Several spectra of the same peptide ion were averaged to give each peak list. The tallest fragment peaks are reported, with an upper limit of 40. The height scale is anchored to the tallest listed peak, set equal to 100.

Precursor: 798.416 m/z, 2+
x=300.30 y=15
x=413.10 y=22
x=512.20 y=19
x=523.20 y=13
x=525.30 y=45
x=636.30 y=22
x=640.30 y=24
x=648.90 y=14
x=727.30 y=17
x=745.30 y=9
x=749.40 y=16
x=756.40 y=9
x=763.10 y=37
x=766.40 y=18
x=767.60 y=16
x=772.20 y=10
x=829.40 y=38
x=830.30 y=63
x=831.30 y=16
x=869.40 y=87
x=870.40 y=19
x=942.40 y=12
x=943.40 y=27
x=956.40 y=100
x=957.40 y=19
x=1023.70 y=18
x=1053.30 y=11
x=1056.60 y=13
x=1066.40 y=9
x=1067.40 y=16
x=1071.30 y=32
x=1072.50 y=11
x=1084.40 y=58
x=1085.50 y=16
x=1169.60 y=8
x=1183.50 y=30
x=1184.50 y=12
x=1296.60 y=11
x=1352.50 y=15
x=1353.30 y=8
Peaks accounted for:
y5	525.30
y7	772.20
y8	869.40
y9	956.40
y10	1084.40
y11	1183.50
y12	1296.60
y12²⁺	648.90
b3	413.10
b4	512.20
b5	640.30
b6	727.30
b9	1071.30
b12	1352.50
y10-H2O	1066.40
y10-NH3	1067.40
y8 13C	870.40
y9 13C	957.40
b9 13C	1072.50
y10 13C	1085.50
y11 13C	1184.50
b12 13C	1353.30
Proposed peptides:
- LWLVQSPSC[+57.0215]PPSPK (confidence 0.99)
Modifications: carbamidomethylation on C9
Molecular formula: C73H114N18O20S
Bonds covered: 8 of 13
Organism: Schizosaccharomyces pombe

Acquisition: Species sampled: Schizosaccharomyces pombe. Ions fragmented via CID. The fragment scans are low resolution (about ±0.5 m/z).